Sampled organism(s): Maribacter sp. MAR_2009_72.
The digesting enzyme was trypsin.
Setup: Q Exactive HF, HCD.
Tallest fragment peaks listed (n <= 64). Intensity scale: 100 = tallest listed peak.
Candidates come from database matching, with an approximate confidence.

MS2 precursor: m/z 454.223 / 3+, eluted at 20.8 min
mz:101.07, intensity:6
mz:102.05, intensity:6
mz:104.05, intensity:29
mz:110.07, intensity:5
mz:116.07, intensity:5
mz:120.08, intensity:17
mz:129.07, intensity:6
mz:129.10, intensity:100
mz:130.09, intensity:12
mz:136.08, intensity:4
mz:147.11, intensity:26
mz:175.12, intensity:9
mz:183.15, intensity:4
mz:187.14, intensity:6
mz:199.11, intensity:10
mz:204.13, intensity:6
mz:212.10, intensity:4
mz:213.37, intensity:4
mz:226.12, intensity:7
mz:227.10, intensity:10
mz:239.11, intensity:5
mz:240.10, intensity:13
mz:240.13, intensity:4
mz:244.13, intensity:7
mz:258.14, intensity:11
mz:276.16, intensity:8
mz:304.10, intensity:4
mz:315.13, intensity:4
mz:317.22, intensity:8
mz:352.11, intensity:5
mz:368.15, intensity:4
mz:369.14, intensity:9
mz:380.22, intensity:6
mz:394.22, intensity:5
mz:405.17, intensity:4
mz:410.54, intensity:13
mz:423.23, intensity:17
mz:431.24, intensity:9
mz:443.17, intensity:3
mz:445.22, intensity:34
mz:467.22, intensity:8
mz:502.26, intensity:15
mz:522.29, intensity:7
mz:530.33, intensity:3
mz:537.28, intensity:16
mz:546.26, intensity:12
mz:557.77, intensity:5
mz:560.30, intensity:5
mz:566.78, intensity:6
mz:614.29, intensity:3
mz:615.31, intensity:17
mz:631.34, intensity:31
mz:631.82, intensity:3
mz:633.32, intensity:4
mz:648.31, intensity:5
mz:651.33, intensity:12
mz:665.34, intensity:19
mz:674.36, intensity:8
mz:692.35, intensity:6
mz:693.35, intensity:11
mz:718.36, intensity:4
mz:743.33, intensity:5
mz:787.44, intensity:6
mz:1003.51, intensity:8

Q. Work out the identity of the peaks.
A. y1 (175.12) | y4 (431.24) | y5 (546.26) | y6 (674.36) | y7 (787.44) | y7++ (394.22) | y9 (1003.51) | y9++ (502.26) | y10++ (566.78) | y11++ (615.31) | y11+++ (410.54) | y10-H2O++ (557.77) | immonium Q (101.07) | immonium E (102.05) | immonium M (104.05)

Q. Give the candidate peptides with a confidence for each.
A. MPESELKDQGAR - 99%